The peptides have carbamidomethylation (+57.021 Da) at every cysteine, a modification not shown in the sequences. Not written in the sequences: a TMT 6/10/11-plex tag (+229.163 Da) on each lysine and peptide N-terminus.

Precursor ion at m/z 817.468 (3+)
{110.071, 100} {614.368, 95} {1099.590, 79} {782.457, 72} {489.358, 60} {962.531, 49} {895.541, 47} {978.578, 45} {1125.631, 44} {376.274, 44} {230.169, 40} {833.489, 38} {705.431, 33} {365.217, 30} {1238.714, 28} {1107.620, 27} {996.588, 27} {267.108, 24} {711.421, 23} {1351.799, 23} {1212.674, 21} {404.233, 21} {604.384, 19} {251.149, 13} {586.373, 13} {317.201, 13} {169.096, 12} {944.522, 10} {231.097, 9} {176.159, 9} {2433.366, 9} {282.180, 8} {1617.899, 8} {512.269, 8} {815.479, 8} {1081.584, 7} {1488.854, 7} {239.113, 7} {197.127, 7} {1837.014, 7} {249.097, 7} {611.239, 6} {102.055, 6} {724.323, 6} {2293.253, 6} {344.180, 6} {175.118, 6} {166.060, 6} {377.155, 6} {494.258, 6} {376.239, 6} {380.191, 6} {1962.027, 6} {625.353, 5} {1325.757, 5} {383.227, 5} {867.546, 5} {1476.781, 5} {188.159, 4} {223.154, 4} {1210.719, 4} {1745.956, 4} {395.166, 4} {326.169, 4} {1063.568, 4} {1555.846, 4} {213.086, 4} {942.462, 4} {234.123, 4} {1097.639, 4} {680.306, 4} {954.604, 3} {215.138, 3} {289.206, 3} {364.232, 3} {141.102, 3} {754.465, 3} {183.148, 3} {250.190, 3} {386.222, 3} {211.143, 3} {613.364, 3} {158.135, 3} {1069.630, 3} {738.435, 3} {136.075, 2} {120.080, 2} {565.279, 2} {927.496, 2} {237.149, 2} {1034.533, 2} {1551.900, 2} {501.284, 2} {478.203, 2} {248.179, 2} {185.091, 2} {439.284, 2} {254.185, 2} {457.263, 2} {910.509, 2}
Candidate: SSPLPALTEIIHEQTDIK, probability 0.99
Elemental formula: C104[13C]8H186N24[15N]2O34; Cleavages seen: 17 of 17; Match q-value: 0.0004; Source protein: Isoleucine--tRNA ligase, cytoplasmic (NEMVEDRAFT_v1g168885, A7SCA3); Neutral mass: 2449.382 Da; Residues whose order the peaks leave open: none
Annotated peaks:
| m/z | ion |
|---|---|
| 102.055 | imm E |
| 110.071 | imm H |
| 141.102 | int PA-CO |
| 169.096 | int PA |
| 183.148 | int PL-CO |
| 185.091 | int SP |
| 197.127 | int LT-H2O |
| 211.143 | int PL |
| 213.086 | int TE-H2O |
| 215.138 | int LT |
| 223.154 | int IH-CO |
| 230.169 | whole tag |
| 231.097 | int TE |
| 239.113 | int HE-CO |
| 249.097 | int HE-H2O |
| 251.149 | int IH |
| 267.108 | int HE |
| 282.180 | int LPA |
| 289.206 | a1 |
| 317.201 | b1 |
| 326.169 | int LTE-H2O |
| 344.180 | int LTE |
| 364.232 | int IIH |
| 376.239 | a2 |
| 376.274 | y1 |
| 377.155 | int HEQ-H2O |
| 380.191 | int IHE |
| 383.227 | int PALT |
| 386.222 | b2-H2O |
| 395.166 | int HEQ |
| 404.233 | b2 |
| 457.263 | int LTEI |
| 489.358 | y2 |
| 501.284 | b3 |
| 512.269 | int PALTE |
| 586.373 | y3-H2O |
| 604.384 | y3 |
| 614.368 | b4 |
| 625.353 | int PALTEI |
| 705.431 | y4 |
| 711.421 | b5 |
| 754.465 | a6 |
| 782.457 | b6 |
| 815.479 | y5-H2O |
| 833.489 | y5 |
| 867.546 | a7 |
| 895.541 | b7 |
| 944.522 | y6-H2O |
| 962.531 | y6 |
| 978.578 | b8-H2O |
| 996.588 | b8 |
| 1081.584 | y7-H2O |
| 1097.639 | a9 |
| 1099.590 | y7 |
| 1107.620 | b9-H2O |
| 1125.631 | b9 |
| 1210.719 | a10 |
| 1212.674 | y8 |
| 1238.714 | b10 |
| 1325.757 | y9 |
| 1351.799 | b11 |
| 1488.854 | b12 |
| 1555.846 | y11 |
| 1617.899 | b13 |
| 1745.956 | b14 |
| 1837.014 | y14 |
| 1962.027 | b16 |

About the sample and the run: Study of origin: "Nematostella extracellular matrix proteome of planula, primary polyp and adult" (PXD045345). The sample was taken from Nematostella vectensis. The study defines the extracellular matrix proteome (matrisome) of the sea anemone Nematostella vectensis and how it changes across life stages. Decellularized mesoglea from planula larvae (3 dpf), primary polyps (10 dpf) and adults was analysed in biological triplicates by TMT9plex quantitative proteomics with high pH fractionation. The sample: material: decellularized mesoglea (extracellular matrix). Protease for the digest: trypsin. Tandem mass spectra were obtained on Q Exactive.